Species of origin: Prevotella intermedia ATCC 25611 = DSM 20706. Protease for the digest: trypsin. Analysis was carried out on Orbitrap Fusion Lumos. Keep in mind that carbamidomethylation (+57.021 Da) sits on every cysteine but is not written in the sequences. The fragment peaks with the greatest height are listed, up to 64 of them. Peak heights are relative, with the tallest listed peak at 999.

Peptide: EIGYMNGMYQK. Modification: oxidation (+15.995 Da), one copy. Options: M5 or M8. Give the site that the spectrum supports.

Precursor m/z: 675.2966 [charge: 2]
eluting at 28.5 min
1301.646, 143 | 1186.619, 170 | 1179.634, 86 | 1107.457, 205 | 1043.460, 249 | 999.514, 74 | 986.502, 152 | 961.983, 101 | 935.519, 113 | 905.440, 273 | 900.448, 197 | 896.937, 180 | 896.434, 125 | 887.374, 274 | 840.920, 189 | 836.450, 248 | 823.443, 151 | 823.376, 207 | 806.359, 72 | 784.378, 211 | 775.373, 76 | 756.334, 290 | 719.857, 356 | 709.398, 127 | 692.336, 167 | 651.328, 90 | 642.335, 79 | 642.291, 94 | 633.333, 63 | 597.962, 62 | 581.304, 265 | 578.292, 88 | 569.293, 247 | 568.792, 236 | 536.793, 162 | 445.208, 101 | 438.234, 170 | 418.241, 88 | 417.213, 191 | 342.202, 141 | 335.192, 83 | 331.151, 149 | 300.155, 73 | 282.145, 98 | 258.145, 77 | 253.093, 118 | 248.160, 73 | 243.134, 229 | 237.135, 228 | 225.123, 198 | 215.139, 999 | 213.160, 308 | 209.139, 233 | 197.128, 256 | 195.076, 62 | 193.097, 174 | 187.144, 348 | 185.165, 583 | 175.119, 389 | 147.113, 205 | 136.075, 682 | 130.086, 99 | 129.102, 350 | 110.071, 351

The site is M8, and the peptide is written EIGYMNGM(ox)YQK. The observation of y5 at 642.291 and y6 at 756.334 is consistent with M8 and inconsistent with M5.

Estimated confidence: 99%
Fragment ions:
ion	m/z
y1	147.113
y3	438.234
y5	642.291
y6	756.334
y7	887.374
y9	1107.457
b2	243.134
b3	300.155
y1-H2O	129.102
y1-NH3	130.086
y2-NH3	258.145
y5-CH4SO	578.292
y6-CH4SO	692.336
y7-CH4SO	823.376
y9-CH4SO	1043.460
b2-H2O	225.123
b3-H2O	282.145
b4-H2O	445.208
a2	215.139
immonium Y	136.075
Looks chimeric with: VLELEHDSLYNKYKDR [z=3] - y1 175.119, b2 213.160, b3 342.202, y3 418.241, y4 581.304, y5 709.398, y6 823.443, y7 986.502, y9 1186.619, y10 1301.646